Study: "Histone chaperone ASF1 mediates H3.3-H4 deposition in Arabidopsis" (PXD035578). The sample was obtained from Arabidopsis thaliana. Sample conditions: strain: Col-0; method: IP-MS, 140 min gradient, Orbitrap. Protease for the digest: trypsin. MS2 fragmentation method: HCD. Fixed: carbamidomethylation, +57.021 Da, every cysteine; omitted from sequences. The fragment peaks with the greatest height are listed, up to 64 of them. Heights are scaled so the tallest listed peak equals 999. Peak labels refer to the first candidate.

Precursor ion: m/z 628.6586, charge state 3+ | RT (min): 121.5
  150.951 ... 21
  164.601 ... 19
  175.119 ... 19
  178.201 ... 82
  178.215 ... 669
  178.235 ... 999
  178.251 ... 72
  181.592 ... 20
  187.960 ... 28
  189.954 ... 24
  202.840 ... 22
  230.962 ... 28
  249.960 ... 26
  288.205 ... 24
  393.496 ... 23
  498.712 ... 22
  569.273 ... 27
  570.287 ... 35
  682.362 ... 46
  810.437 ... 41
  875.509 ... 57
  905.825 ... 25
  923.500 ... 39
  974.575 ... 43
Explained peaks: 175.119 y1 +R | 569.273 y5 | 682.362 y6 +L | 810.437 y7 +Q | 923.500 y8 +L
Suggested sequence: DQQSFLELLQLGEAHR - 0.90
Formula: C82H130N24O27
Calculated mass: 1882.9537 Da
Neutral mass: 1882.954 Da
Residues the ladder does not order: D1-L8, G12-H15